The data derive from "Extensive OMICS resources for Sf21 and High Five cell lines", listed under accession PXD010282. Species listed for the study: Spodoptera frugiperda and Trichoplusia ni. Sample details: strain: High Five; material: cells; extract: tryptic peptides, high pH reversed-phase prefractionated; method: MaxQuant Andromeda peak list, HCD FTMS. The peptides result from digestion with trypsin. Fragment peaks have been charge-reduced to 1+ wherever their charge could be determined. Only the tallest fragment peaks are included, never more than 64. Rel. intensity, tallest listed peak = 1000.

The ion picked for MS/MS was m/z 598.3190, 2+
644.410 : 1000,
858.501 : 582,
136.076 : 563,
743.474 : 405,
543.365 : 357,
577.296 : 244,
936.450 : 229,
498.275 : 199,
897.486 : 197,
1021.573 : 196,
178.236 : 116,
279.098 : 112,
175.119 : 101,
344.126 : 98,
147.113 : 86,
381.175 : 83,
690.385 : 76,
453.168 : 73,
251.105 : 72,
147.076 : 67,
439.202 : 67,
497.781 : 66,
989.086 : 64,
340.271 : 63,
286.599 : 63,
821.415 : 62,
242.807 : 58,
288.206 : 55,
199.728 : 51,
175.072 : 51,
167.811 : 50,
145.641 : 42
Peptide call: SSYDVTGVVLR (prob. 99%)
Elemental formula: C52H86N14O18 | Calculated monoisotopic mass: 1194.6245 Da | Mass error: -0.8 ppm | Intensity explained: 66% | Observed mass: 1194.623 Da
Identified fragments: 644.410 [y6], 858.501 [y8], 136.076 [imm Y], 743.474 [y7], 543.365 [y5], 1021.573 [y9], 279.098 [int(YD)], 175.119 [y1], 453.168 [b4], 251.105 [int(SY)], 147.076 [a2], 288.206 [y2], 175.072 [b2]